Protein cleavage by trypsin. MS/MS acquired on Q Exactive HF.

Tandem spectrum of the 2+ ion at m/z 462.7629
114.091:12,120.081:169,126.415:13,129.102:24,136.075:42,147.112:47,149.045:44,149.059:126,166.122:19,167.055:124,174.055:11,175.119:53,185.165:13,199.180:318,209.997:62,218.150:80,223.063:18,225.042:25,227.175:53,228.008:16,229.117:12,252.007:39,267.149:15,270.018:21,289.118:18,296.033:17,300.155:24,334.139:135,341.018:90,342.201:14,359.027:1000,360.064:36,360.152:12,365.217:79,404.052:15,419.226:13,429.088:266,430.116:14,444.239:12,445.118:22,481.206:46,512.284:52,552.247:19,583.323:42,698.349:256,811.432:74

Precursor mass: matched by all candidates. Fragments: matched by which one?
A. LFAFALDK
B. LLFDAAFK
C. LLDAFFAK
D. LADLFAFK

Option C. Counting the matched b and y ions gives 2 for A, 5 for B, 9 for C and 5 for D.

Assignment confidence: firm
Peak annotations: 199.180 a2, 698.349 y6, 120.081 imm. F, 334.139 int(DAF), 218.150 y2, 365.217 y3, 811.432 y7, 227.175 b2, 512.284 y4, 147.112 y1, 481.206 int(DAFF), 583.323 y5, 300.155 int(LDA), 129.102 y1-H2O, 342.201 b3